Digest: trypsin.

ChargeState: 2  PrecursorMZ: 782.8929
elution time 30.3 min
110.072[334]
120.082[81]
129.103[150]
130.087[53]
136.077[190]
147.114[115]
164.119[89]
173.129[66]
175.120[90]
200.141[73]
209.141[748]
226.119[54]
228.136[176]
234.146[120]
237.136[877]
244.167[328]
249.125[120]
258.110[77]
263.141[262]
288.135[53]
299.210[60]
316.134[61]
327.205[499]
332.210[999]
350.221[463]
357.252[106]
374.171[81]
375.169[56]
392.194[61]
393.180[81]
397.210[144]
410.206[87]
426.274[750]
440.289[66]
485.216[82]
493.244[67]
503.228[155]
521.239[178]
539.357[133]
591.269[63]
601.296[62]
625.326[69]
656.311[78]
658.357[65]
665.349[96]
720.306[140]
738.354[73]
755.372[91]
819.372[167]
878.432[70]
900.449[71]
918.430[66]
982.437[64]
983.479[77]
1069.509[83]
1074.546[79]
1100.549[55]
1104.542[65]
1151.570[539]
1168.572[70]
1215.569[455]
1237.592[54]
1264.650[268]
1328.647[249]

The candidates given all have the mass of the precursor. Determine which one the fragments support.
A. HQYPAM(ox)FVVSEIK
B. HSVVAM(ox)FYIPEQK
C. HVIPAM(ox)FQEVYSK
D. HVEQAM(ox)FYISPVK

C = HVIPAM(ox)FQEVYSK. Ion types: b and y; matched: 1 for A, 1 for B, 12 for C and 3 for D.

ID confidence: 0.99
Peak assignments:
- 332.210: b_3-H2O
- 237.136: b_2
- 209.141: a_2
- 1151.570: b_10-NH3
- 350.221: b_3
- 1215.569: y_10
- 110.072: imm H
- 263.141: internal VY
- 1328.647: y_11
- 136.077: imm Y
- 129.103: y_1-H2O
- 397.210: y_3
- 720.306: internal PAM(ox)FQE
- 234.146: y_2
- 147.114: y_1
- 665.349: b_6
- 1069.509: b_9
- 120.082: imm F
- 656.311: y_11-NH3(2+)
- 258.110: internal QE
- 900.449: y_7
- 1168.572: b_10
- 625.326: y_5
- 316.134: internal PAM(ox)
- 130.087: y_1-NH3